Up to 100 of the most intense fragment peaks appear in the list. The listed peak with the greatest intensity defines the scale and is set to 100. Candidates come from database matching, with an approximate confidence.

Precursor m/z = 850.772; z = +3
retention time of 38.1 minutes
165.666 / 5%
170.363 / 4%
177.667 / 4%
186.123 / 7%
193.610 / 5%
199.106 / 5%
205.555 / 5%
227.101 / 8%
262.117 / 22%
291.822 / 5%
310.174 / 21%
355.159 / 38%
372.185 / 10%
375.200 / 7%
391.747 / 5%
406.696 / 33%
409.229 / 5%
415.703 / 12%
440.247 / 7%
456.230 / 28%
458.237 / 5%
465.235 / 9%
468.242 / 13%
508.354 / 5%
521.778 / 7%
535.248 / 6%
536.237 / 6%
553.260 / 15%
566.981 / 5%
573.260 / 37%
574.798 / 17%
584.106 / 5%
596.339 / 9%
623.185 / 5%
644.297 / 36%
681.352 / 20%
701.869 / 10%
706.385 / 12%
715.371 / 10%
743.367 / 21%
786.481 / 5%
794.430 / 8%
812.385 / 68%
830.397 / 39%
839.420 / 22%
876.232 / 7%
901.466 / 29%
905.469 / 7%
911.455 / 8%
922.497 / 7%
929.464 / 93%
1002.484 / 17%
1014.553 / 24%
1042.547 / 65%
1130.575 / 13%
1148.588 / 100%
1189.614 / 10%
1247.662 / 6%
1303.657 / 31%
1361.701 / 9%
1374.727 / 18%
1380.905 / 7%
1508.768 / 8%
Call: RETADAVSVLFNVPEQLKQDYK 99%
Modifications: none
Formula: C113H180N30O37
Matched intensity: 85%
Protein match: Ferredoxin (Fjoh_1048, A5FL38)
Taxon: Flavobacterium johnsoniae
Precursor neutral mass: 2549.294 Da
Explained peaks: 199.106 [internal PE-CO], 227.101 [internal PE], 262.117 [internal FN], 310.174 [y2], 355.159 [internal PEQ], 372.185 [b7(2+)], 375.200 [internal LFN], 406.696 [b8-H2O(2+)], 415.703 [b8(2+)], 456.230 [b9-H2O(2+)], 458.237 [b4], 465.235 [b9(2+)], 468.242 [internal PEQL], 521.778 [b10(2+)], 535.248 [y4-H2O], 536.237 [y4-NH3], 553.260 [y4], 573.260 [b5], 574.798 [y9(2+)], 596.339 [internal PEQLK], 644.297 [b6], 681.352 [y5], 701.869 [b13(2+)], 715.371 [a7], 743.367 [b7], 794.430 [y6], 812.385 [b8-H2O], 830.397 [b8], 901.466 [a9], 905.469 [y7-NH3], 911.455 [b9-H2O], 922.497 [y7], 929.464 [b9], 1014.553 [a10], 1042.547 [b10], 1130.575 [y9-H2O], 1148.588 [y9], 1189.614 [b11], 1247.662 [y10], 1303.657 [b12], 1361.701 [y11], 1508.768 [y12]

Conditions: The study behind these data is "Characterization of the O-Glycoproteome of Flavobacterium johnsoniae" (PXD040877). The sample is from Flavobacterium johnsoniae UW101. Recorded for this sample: strain: UW101; material: soluble fraction; extract: SDS-PAGE gel bands, trypsin digest. Proteolytic enzyme: trypsin. The spectra were recorded on Orbitrap Fusion Lumos.